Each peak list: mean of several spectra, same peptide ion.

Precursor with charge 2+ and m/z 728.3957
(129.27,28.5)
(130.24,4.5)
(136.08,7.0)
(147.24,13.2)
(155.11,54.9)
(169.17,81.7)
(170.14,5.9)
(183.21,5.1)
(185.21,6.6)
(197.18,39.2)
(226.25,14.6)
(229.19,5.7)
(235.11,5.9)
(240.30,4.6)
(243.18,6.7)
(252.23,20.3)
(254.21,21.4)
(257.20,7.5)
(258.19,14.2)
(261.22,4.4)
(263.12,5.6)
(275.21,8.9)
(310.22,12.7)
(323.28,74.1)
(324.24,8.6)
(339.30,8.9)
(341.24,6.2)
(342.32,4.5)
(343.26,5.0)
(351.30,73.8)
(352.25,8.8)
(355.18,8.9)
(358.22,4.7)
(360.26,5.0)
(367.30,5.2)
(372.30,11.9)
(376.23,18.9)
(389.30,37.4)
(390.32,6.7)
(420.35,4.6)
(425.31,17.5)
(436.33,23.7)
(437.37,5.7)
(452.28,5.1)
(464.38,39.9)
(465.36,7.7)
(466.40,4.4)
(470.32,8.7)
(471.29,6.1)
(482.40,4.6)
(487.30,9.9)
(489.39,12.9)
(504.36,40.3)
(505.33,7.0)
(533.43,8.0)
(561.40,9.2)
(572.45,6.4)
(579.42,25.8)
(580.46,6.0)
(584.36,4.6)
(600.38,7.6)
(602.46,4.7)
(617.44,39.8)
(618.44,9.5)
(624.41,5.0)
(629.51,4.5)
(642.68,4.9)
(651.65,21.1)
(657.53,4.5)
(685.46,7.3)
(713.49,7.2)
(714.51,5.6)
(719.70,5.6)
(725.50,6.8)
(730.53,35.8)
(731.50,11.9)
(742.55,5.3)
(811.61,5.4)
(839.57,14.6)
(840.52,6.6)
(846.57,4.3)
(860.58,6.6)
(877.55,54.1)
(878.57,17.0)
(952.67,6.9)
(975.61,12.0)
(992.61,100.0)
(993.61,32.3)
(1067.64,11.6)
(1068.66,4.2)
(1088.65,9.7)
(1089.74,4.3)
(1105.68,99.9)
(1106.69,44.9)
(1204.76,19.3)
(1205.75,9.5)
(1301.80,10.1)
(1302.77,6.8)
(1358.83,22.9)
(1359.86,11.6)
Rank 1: PGPVIDFLLDNQK
How sure: very high
Modified residues: none; Formula: C67H106N16O20; Backbone bonds with an ion: 12 of 12
Labelled peaks: {"y1-H2O": 129.27, "y1": 147.24, "b2": 155.11, "b3": 252.23, "y2-H2O": 257.20, "y2-NH3": 258.19, "y2": 275.21, "a4": 323.28, "b4": 351.30, "b4 M+1": 352.25, "y3-NH3": 372.30, "y3": 389.30, "y3 M+1": 390.32, "a5": 436.33, "b5": 464.38, "b5 M+1": 465.36, "y4-NH3": 487.30, "y4": 504.36, "y4 M+1": 505.33, "b6-H2O": 561.40, "b6": 579.42, "b6 M+1": 580.46, "y5-NH3": 600.38, "y5": 617.44, "y5 M+1": 618.44, "y11 2+": 651.65, "y6-NH3": 713.49, "y6": 730.53, "y6 M+1": 731.50, "a8": 811.61, "b8": 839.57, "b8 M+1": 840.52, "y7-NH3": 860.58, "y7": 877.55, "y7 M+1": 878.57, "b9": 952.67, "y8-NH3": 975.61, "y8": 992.61, "y8 M+1": 993.61, "b10": 1067.64, "b10 M+1": 1068.66, "y9-NH3": 1088.65, "y9-NH3 M+1": 1089.74, "y9": 1105.68, "y9 M+1": 1106.69, "y10": 1204.76, "y10 M+1": 1205.75, "y11": 1301.80, "y11 M+1": 1302.77, "y12": 1358.83, "y12 M+1": 1359.86}

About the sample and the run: Organism: Zea mays. How were the ions fragmented? By HCD. Expect fragment mass errors of up to 0.5 m/z.